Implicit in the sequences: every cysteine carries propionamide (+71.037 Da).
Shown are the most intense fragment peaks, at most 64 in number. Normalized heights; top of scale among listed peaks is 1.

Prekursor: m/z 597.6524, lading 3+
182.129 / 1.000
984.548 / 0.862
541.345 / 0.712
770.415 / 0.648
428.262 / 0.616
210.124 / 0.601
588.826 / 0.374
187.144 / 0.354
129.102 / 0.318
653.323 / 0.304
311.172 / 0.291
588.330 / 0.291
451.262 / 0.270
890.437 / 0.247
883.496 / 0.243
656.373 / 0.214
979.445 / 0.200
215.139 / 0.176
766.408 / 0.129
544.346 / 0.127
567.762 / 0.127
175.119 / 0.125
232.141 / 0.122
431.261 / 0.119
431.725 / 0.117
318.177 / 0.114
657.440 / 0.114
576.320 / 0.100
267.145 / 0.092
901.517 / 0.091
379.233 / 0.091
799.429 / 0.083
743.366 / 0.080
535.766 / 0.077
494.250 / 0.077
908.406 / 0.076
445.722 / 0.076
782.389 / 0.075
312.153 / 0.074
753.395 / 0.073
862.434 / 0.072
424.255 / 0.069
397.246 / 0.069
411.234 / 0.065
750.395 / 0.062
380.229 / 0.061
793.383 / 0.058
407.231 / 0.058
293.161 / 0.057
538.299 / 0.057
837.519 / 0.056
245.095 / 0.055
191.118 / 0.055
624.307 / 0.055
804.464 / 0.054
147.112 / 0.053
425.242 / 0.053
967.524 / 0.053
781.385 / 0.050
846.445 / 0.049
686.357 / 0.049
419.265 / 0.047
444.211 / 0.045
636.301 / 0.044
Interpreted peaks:
ion	m/z
y1-18	129.102
y1	147.112
y3	318.177
y8-64^2+	419.265
y4	431.261
b7^2+	445.722
y8^2+	451.262
b8^2+	494.250
y5	544.346
b9^2+	567.762
precursor-64^3+	576.320
b10^2+	624.307
b6	743.366
y13-64^2+	750.395
y13^2+	782.389
y7	804.464
y8-64	837.519
y14^2+	846.445
b7	890.437
y8	901.517
Match: VKDRDEFPM(+15.99)ILIGNK
Probability correct: 0.99
Mods: oxidation on M9 | Monoisotopic mass: 1789.9397 Da | Precursor mass error: -2.4 ppm | Share of listed intensity explained: 20% | Bond coverage: 10 of 14 | Order not shown by the fragments: D3-E6, G13-N14

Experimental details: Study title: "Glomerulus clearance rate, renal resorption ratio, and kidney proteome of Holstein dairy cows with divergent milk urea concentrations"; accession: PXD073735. The biological source of the sample is Bos taurus. Sample conditions: strain: German Holstein; material: kidney cortex and medulla; medium: total mixed ration, 15% crude protein. Digestion protease: trypsin. Measured on Q Exactive HF.